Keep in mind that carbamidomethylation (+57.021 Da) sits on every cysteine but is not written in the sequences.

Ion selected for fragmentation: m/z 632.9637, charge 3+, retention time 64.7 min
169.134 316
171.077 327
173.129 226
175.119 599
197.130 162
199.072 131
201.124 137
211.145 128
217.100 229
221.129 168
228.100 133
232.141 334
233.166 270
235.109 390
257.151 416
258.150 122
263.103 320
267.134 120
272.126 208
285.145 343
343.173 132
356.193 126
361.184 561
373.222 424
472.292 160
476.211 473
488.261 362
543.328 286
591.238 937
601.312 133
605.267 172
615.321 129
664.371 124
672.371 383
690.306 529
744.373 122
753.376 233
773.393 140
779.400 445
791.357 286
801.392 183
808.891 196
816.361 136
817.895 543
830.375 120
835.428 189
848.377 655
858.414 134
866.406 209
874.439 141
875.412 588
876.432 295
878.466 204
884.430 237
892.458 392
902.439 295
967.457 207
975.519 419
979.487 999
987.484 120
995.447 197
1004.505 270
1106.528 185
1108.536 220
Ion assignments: {"175.12": "y1", "232.14": "y2", "361.18": "y3", "476.21": "y4", "591.24": "y5", "690.31": "y6", "791.36": "y7", "848.38": "y8", "995.45": "y9", "753.38": "y14^2", "817.90": "y15^2", "875.41": "y16^2", "263.10": "b2", "605.27": "b5", "801.39": "b7", "902.44": "b8", "1106.53": "b10", "343.17": "y3-H2O", "744.37": "y14-H2O^2", "808.89": "y15-H2O^2", "866.41": "y16-H2O^2", "884.43": "b8-H2O", "235.11": "a2", "773.39": "a7", "874.44": "a8", "169.13": "int(PV-CO)", "173.13": "int(VT-CO)", "197.13": "int(PV)", "201.12": "int(VT)"}
Candidate peptides:
1. FDEGRPVTFGTVDDEGR | 0.99
Modified residues: none | Formula: C81H121N23O30 | Mass error: +2.3 ppm | Cleavages seen: 14 of 16 | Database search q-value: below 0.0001

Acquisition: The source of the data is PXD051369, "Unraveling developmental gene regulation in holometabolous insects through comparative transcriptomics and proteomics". The sample comes from Bombyx mori. Conditions of this sample: material: whole animal; time: pupa, day 3 post-pupation; stage: pupa. Proteins were proteolysed with trypsin. Spectra from Orbitrap Exploris 480, fragmentation method HCD.